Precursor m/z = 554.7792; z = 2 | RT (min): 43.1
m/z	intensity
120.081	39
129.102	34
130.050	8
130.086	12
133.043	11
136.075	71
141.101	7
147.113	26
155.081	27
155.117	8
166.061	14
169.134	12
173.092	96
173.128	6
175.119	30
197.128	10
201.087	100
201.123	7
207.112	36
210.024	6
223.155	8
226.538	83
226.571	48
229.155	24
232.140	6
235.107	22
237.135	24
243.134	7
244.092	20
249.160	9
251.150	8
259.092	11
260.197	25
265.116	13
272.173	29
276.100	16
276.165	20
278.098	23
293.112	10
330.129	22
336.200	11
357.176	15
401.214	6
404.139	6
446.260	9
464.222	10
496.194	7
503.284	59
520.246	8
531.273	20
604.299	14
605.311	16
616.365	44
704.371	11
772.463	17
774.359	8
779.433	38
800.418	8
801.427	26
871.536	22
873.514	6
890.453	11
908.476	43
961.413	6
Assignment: AEEYLGGEIK
Confidence in the match: 99%
Alternative assignments: none close
Modified residues: none | Elemental formula: C49H77N11O18 | Error: -0.9 ppm | Backbone bonds with an ion: 7 of 9 | Source protein: Chaperone protein DnaK (dnaK, A0ABX5QS20) | Residues: 107-116 | Organism: Fervidobacterium changbaicum | Peptide ends: one end was not made by the enzyme | Residues the ladder does not order: A1-E2, G7-E8
Peak labels:
y1: 147.113
y2: 260.197
y4: 446.260
y5: 503.284
y6: 616.365
y7: 779.433
y8: 908.476
b2: 201.087
b3: 330.129
y1-H2O: 129.102
y1-NH3: 130.086
y8-H2O: 890.453
a2: 173.092
int. GGE: 244.092
int. LGGE: 357.176
immonium Y: 136.075

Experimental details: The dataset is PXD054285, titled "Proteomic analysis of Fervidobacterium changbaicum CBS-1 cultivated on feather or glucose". Source species: Fervidobacterium changbaicum. The sample: strain: CBS-1; genome: CP026721. Digestion protease: trypsin. Note that the instrument was Orbitrap Exploris 480.